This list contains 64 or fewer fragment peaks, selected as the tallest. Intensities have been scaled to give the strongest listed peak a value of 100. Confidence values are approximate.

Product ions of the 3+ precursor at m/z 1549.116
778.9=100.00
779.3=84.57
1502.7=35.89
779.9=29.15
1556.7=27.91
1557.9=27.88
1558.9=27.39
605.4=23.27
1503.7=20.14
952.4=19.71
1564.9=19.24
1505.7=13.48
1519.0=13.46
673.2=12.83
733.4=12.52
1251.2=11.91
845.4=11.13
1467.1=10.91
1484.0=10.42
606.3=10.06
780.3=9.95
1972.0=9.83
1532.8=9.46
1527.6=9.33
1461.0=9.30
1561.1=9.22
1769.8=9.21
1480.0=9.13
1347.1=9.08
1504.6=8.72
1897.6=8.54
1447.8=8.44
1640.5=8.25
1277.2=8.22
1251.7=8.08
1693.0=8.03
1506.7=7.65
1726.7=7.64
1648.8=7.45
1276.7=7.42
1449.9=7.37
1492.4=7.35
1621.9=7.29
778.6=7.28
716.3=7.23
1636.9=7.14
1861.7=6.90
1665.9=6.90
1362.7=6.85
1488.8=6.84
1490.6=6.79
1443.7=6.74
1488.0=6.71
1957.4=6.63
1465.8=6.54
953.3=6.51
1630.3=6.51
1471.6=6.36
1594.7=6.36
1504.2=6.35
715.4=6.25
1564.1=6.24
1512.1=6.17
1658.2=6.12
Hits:
1. [TMTpro]-SPVSGILFNDEMDDFSSPSITNQFGVPPSPANFIQPGK[TMTpro] (confidence 0.60)
What each peak is:
ion	m/z
y12^2	778.9
y12	1556.7
y12+i	1557.9
y3	605.4
y4	733.4
b6	845.4
b24^2	1467.1
y3+i	606.3
b15	1972.0
b31^2	1769.8
y10	1362.7
b12	1594.7

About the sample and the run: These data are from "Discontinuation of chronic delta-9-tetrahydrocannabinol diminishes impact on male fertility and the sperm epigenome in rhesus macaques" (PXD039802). The analysed material came from Macaca mulatta. Conditions of this sample: run type: fraction series; material: seminal fluid; mixed conditions: pre-THC, moderate THC, heavy THC and post-discontinuation samples plus pooled reference. The protease used was trypsin. Run on Orbitrap Fusion. Expect fragment mass errors of up to 0.5 m/z.